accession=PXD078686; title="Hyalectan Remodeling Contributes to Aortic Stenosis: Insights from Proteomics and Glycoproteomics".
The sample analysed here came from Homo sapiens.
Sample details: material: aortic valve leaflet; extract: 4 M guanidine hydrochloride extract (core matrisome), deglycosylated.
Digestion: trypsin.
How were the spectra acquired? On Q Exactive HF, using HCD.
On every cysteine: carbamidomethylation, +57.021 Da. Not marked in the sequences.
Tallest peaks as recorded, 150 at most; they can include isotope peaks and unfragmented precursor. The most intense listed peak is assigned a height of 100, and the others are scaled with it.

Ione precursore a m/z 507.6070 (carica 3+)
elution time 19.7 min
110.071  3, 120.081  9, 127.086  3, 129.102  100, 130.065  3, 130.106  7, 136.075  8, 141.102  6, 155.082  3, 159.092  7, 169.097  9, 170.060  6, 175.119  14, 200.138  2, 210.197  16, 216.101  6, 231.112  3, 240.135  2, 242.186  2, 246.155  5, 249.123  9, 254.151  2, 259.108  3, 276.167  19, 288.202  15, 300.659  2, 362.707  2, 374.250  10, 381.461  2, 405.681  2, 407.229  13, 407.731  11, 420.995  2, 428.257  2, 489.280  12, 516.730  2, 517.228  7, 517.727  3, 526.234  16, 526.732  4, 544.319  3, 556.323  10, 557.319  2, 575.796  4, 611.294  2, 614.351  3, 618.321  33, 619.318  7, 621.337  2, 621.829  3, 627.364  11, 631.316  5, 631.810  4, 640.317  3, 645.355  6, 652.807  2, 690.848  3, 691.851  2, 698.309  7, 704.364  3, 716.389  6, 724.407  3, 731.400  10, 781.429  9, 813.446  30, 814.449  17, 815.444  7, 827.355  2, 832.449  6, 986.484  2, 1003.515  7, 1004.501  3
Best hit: LKEFGNTLEDKAR
Certainty: confident, 99%
Runners-up: n/a
Formula: C66H109N19O22; Monoisotopic mass: 1519.7995 Da; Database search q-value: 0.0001; From protein: Apolipoprotein C-I (APOC1, P02654); Precursor neutral mass: 1519.799 Da
Fragment ions:
* 120.081 = imm F
* 175.119 = y1
* 242.186 = b2
* 246.155 = y2
* 300.659 = y5-H2O^2+
* 374.250 = y3
* 489.280 = y4
* 575.796 = y10^2+
* 618.321 = y5
* 631.316 = y11-H2O^2+
* 631.810 = y11-NH3^2+
* 640.317 = y11^2+
* 704.364 = y12^2+
* 731.400 = y6
* 832.449 = y7
* 986.484 = y9-NH3
* 1003.515 = y9